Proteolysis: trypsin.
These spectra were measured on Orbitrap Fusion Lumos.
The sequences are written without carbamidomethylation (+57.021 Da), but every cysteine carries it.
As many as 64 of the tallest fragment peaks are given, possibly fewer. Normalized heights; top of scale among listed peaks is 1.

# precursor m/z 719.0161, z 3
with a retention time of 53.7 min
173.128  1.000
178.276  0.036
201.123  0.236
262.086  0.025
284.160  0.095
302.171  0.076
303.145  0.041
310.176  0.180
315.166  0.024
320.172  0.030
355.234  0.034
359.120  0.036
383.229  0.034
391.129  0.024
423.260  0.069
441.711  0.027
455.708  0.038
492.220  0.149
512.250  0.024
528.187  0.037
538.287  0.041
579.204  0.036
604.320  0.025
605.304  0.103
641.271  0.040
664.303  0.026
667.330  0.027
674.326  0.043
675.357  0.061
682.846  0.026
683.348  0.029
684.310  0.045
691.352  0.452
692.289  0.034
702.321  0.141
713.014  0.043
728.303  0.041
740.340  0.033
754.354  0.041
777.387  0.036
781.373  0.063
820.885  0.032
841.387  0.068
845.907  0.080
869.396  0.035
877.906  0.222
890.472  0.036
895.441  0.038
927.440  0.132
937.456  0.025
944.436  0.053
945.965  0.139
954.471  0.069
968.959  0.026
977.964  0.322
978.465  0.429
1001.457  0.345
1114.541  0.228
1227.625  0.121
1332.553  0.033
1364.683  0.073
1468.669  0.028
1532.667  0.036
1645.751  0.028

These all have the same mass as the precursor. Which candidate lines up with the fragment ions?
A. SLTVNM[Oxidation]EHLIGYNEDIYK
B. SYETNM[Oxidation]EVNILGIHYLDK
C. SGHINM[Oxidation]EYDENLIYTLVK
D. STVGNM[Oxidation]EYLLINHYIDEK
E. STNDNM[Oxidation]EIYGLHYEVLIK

The answer is A.

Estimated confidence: near certain, 99%
Assigned peaks:
y2+ 310.176
y3+ 423.260
y4+ 538.287
y5+ 667.330
y6+ 781.373
y7+ 944.436
y8+ 1001.457
y9+ 1114.541
y10+ 1227.625
y11+ 1364.683
y11++ 682.846
y13++ 820.885
y14++ 877.906
y15++ 927.440
y16++ 977.964
b2+ 201.123
b3+ 302.171
y11-NH3++ 674.326
y14-CH4SO++ 845.907
y14-NH3++ 869.396
y15-CH4SO++ 895.441
y16-CH4SO++ 945.965
y16-H2O++ 968.959
b3-H2O+ 284.160
b4-H2O+ 383.229
b8-H2O++ 455.708
b9-H2O++ 512.250
a2+ 173.128
parent-H2O+++ 713.014
NM[Oxidation] internal 262.086
TVN internal 315.166
NED internal 359.120
NM[Oxidation]E internal 391.129
NM[Oxidation]EH internal 528.187
y11++ iso1 683.348
y16++ iso1 978.465